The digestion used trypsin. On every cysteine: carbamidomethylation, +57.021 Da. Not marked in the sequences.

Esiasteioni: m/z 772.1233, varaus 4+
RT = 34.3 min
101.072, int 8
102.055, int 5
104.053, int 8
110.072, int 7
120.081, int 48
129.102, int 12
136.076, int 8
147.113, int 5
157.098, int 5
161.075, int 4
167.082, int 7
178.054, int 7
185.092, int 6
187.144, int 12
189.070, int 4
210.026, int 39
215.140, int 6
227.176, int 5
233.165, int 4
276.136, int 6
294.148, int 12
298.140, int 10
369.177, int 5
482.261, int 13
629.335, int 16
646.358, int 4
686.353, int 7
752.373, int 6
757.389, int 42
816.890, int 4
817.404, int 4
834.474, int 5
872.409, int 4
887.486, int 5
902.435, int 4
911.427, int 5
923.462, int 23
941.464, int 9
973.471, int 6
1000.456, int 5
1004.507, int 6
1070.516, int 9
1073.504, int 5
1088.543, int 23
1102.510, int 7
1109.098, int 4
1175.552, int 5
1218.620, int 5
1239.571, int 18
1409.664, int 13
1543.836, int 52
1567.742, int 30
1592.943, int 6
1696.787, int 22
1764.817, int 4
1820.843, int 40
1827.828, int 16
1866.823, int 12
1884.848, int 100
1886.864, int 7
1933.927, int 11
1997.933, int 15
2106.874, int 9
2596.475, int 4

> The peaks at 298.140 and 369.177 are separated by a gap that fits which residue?
Between the peaks lies a gap of 71.037, matching alanine (A), for which the residue mass is 71.037.

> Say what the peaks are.
101.072 Q immonium, 102.055 E immonium, 104.053 M immonium, 110.072 H immonium, 120.081 F immonium, 129.102 y1-18, 136.076 Y immonium, 147.113 y1, 157.098 PS-28 internal, 161.075 GM-28 internal, 167.082 PS-18 internal, 185.092 PS internal, 189.070 GM internal, 276.136 y2-18, 294.148 y2, 298.140 b3, 369.177 b4, 482.261 b5, 629.335 b6, 686.353 PEALFQ internal, 757.389 b7, 923.462 b9-18, 973.471 y8, 1088.543 b10, 1102.510 y9, 1239.571 y10, 1409.664 y12, 1567.742 y14, 1696.787 y15, 1820.843 y17-64, 1827.828 y16, 1866.823 y17-18, 1884.848 y17, 1933.927 y18-64, 1997.933 y18

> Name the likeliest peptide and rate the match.
APEALFQPSFLGMESAGIHETTYNSIM(+15.99)K
Chance of being right: 0.98

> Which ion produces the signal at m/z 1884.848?
The signal at m/z 1884.848 is annotated y17: the last 17 residues (GMESAGIHETTYNSIMK), charge 1+.

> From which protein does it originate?
Actin1 (ACA1_284850, L8H9T7), residues 451 to 478; the same sequence is also encoded elsewhere (other genes: 2).